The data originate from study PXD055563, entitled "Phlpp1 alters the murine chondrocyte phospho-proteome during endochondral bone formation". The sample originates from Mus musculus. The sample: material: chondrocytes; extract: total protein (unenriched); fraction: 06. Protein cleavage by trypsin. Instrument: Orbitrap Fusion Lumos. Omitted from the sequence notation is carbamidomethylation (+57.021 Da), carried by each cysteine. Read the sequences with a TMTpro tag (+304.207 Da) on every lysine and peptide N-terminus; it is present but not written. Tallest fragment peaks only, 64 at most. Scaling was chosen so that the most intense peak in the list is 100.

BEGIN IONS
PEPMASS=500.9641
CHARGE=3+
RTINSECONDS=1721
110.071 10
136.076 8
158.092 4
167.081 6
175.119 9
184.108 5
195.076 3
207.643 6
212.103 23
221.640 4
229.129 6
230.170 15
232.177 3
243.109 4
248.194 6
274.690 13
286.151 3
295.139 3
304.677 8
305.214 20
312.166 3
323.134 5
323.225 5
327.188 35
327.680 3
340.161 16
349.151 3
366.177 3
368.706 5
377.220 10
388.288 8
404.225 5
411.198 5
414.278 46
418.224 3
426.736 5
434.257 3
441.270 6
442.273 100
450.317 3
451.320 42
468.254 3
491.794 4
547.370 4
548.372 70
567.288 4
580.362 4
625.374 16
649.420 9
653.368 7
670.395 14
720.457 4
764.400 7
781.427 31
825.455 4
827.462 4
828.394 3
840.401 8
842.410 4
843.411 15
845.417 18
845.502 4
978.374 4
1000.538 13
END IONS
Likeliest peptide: HPNQATPK - 99%
Modified residues: only the fixed ones
Chemical formula: C54[13C]14H111N15[15N]4O18
Share of listed intensity explained: 66%
Bonds covered: 6 of 7
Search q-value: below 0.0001
Protein: Enhancer of mRNA-decapping protein 3 (Edc3, Q8K2D3)
Taxon: Mus musculus
Measured neutral mass: 1499.870 Da
Residues the ladder does not order: P2-N3
Fragment assignments: 442.273 = b1, 548.372 = y2, 414.278 = a1, 451.320 = y1, 327.188 = b3(2+), 781.427 = b4, 212.103 = internal PN, 305.214 = cleaved tag, 625.374 = a3, 340.161 = internal PNQ, 274.690 = y2(2+), 110.071 = immonium H, 649.420 = y3, 764.400 = b4-NH3, 653.368 = b3, 184.108 = internal PN-CO, 426.736 = b5(2+), 411.198 = internal PNQA, 221.640 = b1(2+), 720.457 = y4, 243.109 = internal NQ, 418.224 = b5-NH3(2+), 468.254 = b6-H2O(2+)